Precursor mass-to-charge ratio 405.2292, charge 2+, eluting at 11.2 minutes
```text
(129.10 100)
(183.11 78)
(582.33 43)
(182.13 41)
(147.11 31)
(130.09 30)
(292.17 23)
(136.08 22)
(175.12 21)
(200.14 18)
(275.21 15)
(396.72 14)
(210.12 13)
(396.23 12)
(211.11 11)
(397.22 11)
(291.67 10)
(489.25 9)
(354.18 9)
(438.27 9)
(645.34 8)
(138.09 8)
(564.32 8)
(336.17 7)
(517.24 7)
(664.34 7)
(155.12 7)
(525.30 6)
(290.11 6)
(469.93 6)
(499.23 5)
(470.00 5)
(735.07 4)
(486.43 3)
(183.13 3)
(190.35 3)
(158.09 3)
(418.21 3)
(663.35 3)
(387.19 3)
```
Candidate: QVGSYKK
Certainty: 99%
Competing matches: none
Formula: C36H60N10O11
Theoretical neutral mass: 808.4443 Da
Share of listed intensity explained: 60%
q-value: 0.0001
Precursor neutral mass: 808.444 Da
Order taken from the database: Q1-V2
Identified fragments:
- y1-18, 129.10
- y1-17, 130.09
- immonium Y, 136.08
- y1, 147.11
- a2, 200.14
- b2-18, 210.12
- b2-17, 211.11
- y2, 275.21
- y5^2+, 291.67
- int YK, 292.17
- b4-18, 354.18
- p-18^2+, 396.23
- y3, 438.27
- b5-18, 517.24
- y4, 525.30
- y5-18, 564.32
- y5, 582.33
- b6-18, 645.34
- b6, 663.35

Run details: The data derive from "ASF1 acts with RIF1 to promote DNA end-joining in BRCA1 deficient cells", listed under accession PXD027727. organism=Homo sapiens. Sample conditions: strain: HEK293T; material: cells; genotype: SFB tag knock-in at endogenous RIF1 N-terminus; treatment: bait: SFB-RIF1; extract: chromatin fraction, tandem affinity purification. The proteins underwent trypsin digestion. The instrument was Q Exactive HF, and the fragmentation method was HCD.